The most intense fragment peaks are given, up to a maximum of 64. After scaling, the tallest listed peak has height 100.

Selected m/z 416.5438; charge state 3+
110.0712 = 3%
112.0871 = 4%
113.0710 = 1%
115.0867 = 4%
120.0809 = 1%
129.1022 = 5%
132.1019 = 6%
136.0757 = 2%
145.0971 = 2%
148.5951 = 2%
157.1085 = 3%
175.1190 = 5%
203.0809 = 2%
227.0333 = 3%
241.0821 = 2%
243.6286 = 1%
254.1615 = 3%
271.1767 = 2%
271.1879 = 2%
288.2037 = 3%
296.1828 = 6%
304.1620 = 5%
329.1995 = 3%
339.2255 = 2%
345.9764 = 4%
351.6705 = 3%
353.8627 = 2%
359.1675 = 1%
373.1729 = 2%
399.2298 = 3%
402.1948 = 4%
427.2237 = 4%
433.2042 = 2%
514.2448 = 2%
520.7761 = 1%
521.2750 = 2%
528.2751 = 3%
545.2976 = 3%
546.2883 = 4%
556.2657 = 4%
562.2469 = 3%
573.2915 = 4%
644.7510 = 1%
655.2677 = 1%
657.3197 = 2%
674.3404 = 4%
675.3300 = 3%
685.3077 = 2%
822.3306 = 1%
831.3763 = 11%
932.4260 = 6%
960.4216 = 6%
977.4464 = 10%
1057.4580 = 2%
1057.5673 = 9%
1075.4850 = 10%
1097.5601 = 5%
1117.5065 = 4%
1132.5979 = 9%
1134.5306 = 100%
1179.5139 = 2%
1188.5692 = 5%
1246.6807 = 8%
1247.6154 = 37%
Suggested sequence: RRMEEEERL
Certainty: secure
Could also be: none close
Elemental formula: C49H86N18O18S | Calculated mass: 1246.6088 Da | Mass error: +0.6 ppm | Backbone bonds with an ion: 6 of 8 | From protein: Plectin (PLEC, Q15149) | Neutral mass: 1246.610 Da | Residues the ladder does not order: M3-E4
Ions assigned: y1 132.1019; y2 288.2037; y4 546.2883; y5 675.3300; b2 2+ 157.1085; b4 573.2915; b5 2+ 351.6705; b6 831.3763; b7 960.4216; y2-NH3 271.1767; y4-H2O 528.2751; y5-H2O 657.3197; b2-NH3 296.1828; b2-NH3 2+ 148.5951; b3-NH3 427.2237; b4-NH3 556.2657; b5-NH3 685.3077; a4 545.2976; a7 932.4260; p 1247.6154; imm(R-NH3) 112.0871

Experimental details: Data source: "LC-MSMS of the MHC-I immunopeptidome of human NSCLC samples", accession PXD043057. The sample comes from Homo sapiens. Experimental condition: material: lung tumor tissue; clinical group: non-small cell lung carcinoma; extract: MHC class I immunoprecipitation (W6/32), eluted peptides. Which protease was used? None; the peptides were measured undigested. The spectra were recorded on orbitrap.